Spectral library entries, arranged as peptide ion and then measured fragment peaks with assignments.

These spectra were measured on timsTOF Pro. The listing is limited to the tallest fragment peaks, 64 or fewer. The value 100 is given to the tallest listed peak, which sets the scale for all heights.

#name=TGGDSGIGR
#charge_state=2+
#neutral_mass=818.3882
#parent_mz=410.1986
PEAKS
216.102   3
230.077   3 [GGD internal]
231.062   3
240.133   4
246.145   2
271.104   5
299.098   6
308.146   3
312.154   3
317.106   5 [GGDS internal]
322.158   4 [y7-H2O++]
326.185   3
328.197   4 [y3-NH3]
331.125   12 [b4]
350.672   3 [y8-H2O++]
364.194   3
373.172   4 [DSGI internal]
375.224   3
379.178   4
380.192   3
382.133   3
385.219   5 [y4-NH3]
386.188   3
388.170   3
400.147   4 [b5-H2O]
402.197   6
402.245   46 [y4]
429.728   3
430.715   3
443.224   3
446.160   2
453.242   3
454.244   3
461.228   5
462.242   3
463.765   3
472.251   5 [y5-NH3]
489.277   77 [y5]
494.770   3
499.257   3
499.285   3
513.223   4
530.255   6
531.298   2
532.270   9
539.931   3
542.259   3
554.318   3
580.317   6
586.295   8 [y6-H2O]
599.267   3
604.304   37 [y6]
632.310   3
642.297   3
643.312   5 [y7-H2O]
644.334   5
661.325   92 [y7]
683.307   5
692.360   3
700.341   3 [y8-H2O]
718.314   4
718.347   100 [y8]
747.399   8
875.451   3
Confidence in the match: confident, 99%